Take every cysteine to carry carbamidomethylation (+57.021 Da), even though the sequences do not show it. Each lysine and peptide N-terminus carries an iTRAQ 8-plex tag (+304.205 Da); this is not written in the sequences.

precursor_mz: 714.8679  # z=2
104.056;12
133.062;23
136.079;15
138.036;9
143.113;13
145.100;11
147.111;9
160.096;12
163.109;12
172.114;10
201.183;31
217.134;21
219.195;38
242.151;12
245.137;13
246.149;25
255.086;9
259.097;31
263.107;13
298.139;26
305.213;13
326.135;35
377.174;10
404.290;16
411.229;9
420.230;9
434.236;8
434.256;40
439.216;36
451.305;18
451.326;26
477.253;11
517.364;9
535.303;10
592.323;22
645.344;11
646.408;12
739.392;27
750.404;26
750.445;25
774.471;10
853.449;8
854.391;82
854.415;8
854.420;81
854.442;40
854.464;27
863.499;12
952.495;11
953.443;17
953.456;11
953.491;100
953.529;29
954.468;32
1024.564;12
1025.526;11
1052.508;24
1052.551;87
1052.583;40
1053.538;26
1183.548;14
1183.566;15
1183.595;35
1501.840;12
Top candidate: ETGFDVVMIN, 99%
Modifications: only the fixed ones
Share of listed intensity explained: 32%
Bond coverage: 9 of 9
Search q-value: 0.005
Neutral mass: 1427.721 Da
Order not fixed by the main ion series: none
Matched peaks:
y1: 133.062
y2: 246.149
whole tag: 305.213
b1: 434.256
b2: 535.303
b3: 592.323
b4: 739.392
b5: 854.420
b6: 953.491
a7: 1024.564
b7: 1052.551
b8: 1183.595

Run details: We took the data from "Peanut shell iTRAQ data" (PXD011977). The sample analysed here came from Arachis hypogaea. The sample: run type: fraction series; material: shell; extract: high-pH reversed-phase peptide fraction; itraq channels: mixed treatment conditions. Proteolytic enzyme: trypsin. Measured on TripleTOF 5600.